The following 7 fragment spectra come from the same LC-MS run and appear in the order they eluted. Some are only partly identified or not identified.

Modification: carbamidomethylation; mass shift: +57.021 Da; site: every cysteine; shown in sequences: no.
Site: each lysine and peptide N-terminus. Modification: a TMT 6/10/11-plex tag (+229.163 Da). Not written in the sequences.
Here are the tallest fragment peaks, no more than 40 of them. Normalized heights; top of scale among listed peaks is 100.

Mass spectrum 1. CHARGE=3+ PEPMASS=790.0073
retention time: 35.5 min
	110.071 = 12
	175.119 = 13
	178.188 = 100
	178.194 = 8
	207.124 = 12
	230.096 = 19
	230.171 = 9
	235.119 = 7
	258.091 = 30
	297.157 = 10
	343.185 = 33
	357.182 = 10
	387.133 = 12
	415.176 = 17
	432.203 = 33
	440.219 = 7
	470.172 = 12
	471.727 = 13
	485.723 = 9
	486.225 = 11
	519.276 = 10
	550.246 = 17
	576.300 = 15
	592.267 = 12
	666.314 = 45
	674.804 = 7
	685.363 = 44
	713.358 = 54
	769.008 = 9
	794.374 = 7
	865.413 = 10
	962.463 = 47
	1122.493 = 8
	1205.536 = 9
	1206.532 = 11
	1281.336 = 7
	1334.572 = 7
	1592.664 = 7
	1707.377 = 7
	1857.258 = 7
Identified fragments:
ion	m/z
y1 +R	175.119
y3 +PC	432.203
y5 +PH	666.314
y6 +Q	794.374
y7 +A	865.413
y8 +P	962.463
y9 +C	1122.493
b2 +AW[+31.9898]	519.276
b3 +G	576.300
b4 +H	713.358
b4 2+	357.182
b6 2+ +PC	485.723
b7 2+ +E	550.246
y3-NH3	415.176
y10-CH4SO	1205.536
y11-CH4SO	1334.572
a4	685.363
int HP-CO	207.124
int PC-CO	230.096
int HP	235.119
int PC	258.091
int PAQ	297.157
int PCE	387.133
H immonium	110.071
cleaved tag	230.171
y10-CH4SO 13C	1206.532
What it could be:
#1 AW[+31.9898]GHPCEM[+15.9949]CPAQPHPCR: 0.90
Formula: C95[13C]4H147N30[15N]O29S4; Share of listed intensity explained: 67%

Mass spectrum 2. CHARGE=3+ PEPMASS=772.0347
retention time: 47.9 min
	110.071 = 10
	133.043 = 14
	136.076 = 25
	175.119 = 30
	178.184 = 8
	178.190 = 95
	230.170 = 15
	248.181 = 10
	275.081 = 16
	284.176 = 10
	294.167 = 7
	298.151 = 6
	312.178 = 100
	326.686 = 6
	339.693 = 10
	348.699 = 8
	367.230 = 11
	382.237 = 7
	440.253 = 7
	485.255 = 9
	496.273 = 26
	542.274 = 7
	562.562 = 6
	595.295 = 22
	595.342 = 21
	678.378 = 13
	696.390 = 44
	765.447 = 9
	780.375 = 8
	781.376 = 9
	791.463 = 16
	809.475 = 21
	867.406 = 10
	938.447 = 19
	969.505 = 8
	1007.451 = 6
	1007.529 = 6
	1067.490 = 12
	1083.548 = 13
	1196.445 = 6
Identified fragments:
ion	m/z
y1 +R	175.119
y2 +H	312.178
y5 +PAD	595.295
y5 2+	298.151
y7 +AN	780.375
y8 +S	867.406
y9 +A	938.447
y10 +E	1067.490
b1 +H	367.230
b2 +E	496.273
b3 +V	595.342
b4 +T	696.390
b4 2+	348.699
b5 +I	809.475
b6 +C	969.505
b6 2+	485.255
b7 +N	1083.548
b7 2+	542.274
y2-H2O	294.167
b4-H2O	678.378
b4-H2O 2+	339.693
b5-H2O	791.463
int CN	275.081
H immonium	110.071
C(cam) immonium	133.043
Y immonium	136.076
cleaved tag	230.170
y7 13C	781.376
What it could be:
#1 HEVTICNYEASANPADHR isolated at M+1: 0.99
Formula: C94[13C]4H150N29[15N]O33S; Share of listed intensity explained: 74%

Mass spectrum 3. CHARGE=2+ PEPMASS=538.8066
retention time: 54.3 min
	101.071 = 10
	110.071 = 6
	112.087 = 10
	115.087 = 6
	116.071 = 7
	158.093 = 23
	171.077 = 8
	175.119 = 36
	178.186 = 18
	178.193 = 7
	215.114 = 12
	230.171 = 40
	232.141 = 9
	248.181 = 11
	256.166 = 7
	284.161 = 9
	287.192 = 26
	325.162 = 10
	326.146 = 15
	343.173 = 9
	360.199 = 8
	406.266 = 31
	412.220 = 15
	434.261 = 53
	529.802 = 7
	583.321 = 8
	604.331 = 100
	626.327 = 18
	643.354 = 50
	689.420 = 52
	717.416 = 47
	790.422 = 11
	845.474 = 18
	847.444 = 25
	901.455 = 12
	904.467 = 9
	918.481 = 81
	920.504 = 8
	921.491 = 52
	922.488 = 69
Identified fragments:
ion	m/z
y1 +R	175.119
y2 +G	232.141
y3 +Q	360.199
y6 +P[+15.9949]GL	643.354
y7 +F	790.422
b1 +G	287.192
b2 +F	434.261
b4 +P[+15.9949]G	604.331
b5 +L	717.416
b6 +Q	845.474
y1-NH3	158.093
y2-NH3	215.114
y3-NH3	343.173
y6-NH3	626.327
a2	406.266
a5	689.420
prec-H2O 2+	529.802
int P[+15.9949]G	171.077
int P[+15.9949]GL	284.161
int P[+15.9949]GLQ	412.220
Q immonium	101.071
R-NH3 immonium	112.087
cleaved tag	230.171
What it could be:
#1 GFP[+15.9949]GLQGR: 0.65
#2 GFP[+15.9949]GIQGR: 0.05

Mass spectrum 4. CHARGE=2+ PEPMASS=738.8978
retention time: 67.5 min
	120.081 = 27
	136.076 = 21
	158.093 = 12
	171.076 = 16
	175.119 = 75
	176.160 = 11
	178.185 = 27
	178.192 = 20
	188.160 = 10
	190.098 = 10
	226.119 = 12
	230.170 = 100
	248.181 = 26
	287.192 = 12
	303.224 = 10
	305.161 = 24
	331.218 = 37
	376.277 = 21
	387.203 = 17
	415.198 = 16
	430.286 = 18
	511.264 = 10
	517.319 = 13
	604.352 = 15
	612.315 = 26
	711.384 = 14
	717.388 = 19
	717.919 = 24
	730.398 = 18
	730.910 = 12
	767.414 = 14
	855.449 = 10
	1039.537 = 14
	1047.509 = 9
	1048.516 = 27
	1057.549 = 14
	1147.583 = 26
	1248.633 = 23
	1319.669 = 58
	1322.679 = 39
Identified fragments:
ion	m/z
y1 +R	175.119
y9	1047.509
b1 +T	331.218
b2 +V	430.286
b3 +S	517.319
b4 +S	604.352
b5 +Y	767.414
y1-NH3	158.093
y2-NH3	305.161
a1	303.224
F immonium	120.081
Y immonium	136.076
cleaved tag	230.170
What it could be:
#1 TVSSYSTTVFR: 0.99
Formula: C63[13C]4H106N15[15N]O21; Share of listed intensity explained: 41%; Specificity: one end was not made by the enzyme

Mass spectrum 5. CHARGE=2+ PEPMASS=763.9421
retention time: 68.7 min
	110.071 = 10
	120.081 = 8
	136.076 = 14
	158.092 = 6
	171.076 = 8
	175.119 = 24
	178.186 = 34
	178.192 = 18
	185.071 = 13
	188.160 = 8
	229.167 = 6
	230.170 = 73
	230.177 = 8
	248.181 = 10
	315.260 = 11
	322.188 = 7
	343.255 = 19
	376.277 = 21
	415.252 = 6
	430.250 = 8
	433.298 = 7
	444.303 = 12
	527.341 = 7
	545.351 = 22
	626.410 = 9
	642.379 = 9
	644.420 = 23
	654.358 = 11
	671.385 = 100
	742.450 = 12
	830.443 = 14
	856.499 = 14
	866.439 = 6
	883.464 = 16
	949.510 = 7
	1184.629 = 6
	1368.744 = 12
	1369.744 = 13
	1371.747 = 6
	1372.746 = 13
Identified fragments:
ion	m/z
y1 +R	175.119
y6	671.385
y8 +PD	883.464
y11 +TTV	1184.629
b1 +L	343.255
b2 +T	444.303
b3 +T	545.351
b4 +V	644.420
b6 +PD	856.499
y1-NH3	158.092
y6-NH3	654.358
y8-NH3	866.439
b3-H2O	527.341
b4-H2O	626.410
a1	315.260
cleaved tag	230.170
What it could be:
#1 LTTVPDGPTQLR: 0.99
Formula: C64[13C]4H116N17[15N]O21; Share of listed intensity explained: 57%; Specificity: one end was not made by the enzyme

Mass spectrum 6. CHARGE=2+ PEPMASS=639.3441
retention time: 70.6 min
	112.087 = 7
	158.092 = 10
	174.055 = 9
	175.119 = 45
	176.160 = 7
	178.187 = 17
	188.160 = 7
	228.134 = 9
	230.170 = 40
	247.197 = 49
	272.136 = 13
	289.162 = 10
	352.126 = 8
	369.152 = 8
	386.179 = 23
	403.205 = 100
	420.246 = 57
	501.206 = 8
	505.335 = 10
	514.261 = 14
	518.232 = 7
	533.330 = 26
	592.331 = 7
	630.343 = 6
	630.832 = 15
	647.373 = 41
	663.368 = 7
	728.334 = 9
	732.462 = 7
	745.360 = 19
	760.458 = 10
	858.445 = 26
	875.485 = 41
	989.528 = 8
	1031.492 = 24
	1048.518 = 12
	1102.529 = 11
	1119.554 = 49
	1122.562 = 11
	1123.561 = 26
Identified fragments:
ion	m/z
y1 +R	175.119
y2 +N	289.162
y3 +N	403.205
y4 +D	518.232
y6 +NL	745.360
y7 +I	858.445
b1 +W[+3.9949]	420.246
b2 +I	533.330
b3 +N	647.373
b4 +L	760.458
b5 +D	875.485
b6 +N	989.528
y1-NH3	158.092
y2-NH3	272.136
y3-NH3	386.179
y4-NH3	501.206
y6-NH3	728.334
a2	505.335
a4	732.462
prec-H2O 2+	630.343
prec-NH3 2+	630.832
int IN	228.134
R-NH3 immonium	112.087
cleaved tag	230.170
What it could be:
#1 W[+3.9949]INLDNNR: 0.90
Formula: C52[13C]4H89N16[15N]O17; Share of listed intensity explained: 67%

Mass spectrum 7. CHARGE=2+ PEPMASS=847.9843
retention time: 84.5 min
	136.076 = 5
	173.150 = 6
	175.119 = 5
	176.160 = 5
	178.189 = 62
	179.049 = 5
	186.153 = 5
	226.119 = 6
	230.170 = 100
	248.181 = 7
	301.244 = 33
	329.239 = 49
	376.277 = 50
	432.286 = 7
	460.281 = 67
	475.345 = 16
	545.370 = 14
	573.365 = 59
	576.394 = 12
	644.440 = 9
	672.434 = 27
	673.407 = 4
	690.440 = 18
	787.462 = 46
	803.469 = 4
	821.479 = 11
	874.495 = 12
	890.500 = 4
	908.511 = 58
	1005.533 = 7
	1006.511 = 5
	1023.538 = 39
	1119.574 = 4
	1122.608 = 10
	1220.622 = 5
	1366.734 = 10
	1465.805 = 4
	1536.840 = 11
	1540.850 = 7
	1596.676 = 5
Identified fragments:
ion	m/z
y1 +K	376.277
y2 +V	475.345
y3 +T	576.394
y4 +N	690.440
y5 +M	821.479
y6 +S	908.511
y7 +N[+0.9840]	1023.538
y8 +V	1122.608
y10 +ML	1366.734
b1 +V	329.239
b2 +M	460.281
b3 +L	573.365
b4 +V	672.434
b5 +N[+0.9840]	787.462
b6 +S	874.495
b7 +M	1005.533
b8 +N	1119.574
b9 +T	1220.622
y4-NH3	673.407
y5-H2O	803.469
y6-H2O	890.500
y7-NH3	1006.511
a1	301.244
a2	432.286
a3	545.370
a4	644.440
cleaved tag	230.170
What it could be:
#1 VMLVN[+0.9840]SMNTVK: 0.99
Formula: C68[13C]8H133N15[15N]2O21S2; Share of listed intensity explained: 84%

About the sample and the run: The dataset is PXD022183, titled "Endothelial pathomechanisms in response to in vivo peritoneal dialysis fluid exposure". Sample source (organism): Homo sapiens. Enzymatic digestion was performed using trypsin. Fragment spectra were generated by HCD and measured on Q Exactive.